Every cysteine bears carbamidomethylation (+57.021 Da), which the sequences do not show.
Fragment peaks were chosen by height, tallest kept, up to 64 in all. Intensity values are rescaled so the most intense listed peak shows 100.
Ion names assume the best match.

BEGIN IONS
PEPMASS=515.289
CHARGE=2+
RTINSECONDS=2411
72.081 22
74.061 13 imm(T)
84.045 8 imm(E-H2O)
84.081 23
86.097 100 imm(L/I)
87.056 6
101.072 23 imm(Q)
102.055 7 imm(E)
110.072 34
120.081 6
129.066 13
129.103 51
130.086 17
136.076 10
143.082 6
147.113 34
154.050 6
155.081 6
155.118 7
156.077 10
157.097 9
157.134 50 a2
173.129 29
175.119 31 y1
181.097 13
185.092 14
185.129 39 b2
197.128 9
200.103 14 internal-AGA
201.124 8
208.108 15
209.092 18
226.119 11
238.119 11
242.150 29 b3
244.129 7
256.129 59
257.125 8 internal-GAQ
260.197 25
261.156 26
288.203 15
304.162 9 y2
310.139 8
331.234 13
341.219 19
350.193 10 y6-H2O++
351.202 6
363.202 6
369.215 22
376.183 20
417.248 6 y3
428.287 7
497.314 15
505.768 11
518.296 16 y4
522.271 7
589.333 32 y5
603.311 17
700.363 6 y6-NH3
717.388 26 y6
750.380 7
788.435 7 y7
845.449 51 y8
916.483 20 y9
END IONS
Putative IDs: {"LAGAQATIER": 0.99}
Molecular formula: C43H76N14O15; Theoretical neutral mass: 1028.5615 Da; Bond coverage: 9 of 9; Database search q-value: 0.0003; Taxon: Caenorhabditis elegans; Precursor neutral mass: 1028.563 Da; Stretches of unproven order: none

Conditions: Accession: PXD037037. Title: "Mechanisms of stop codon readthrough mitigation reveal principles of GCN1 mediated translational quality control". Species listed for the study: Caenorhabditis elegans and Homo sapiens. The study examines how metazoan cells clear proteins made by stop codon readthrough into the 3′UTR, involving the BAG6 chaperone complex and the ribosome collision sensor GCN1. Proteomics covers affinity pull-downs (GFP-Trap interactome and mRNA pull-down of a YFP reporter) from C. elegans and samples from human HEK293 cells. Proteolytic enzyme: trypsin. Mass spectrometer Q Exactive HF, fragmentation HCD.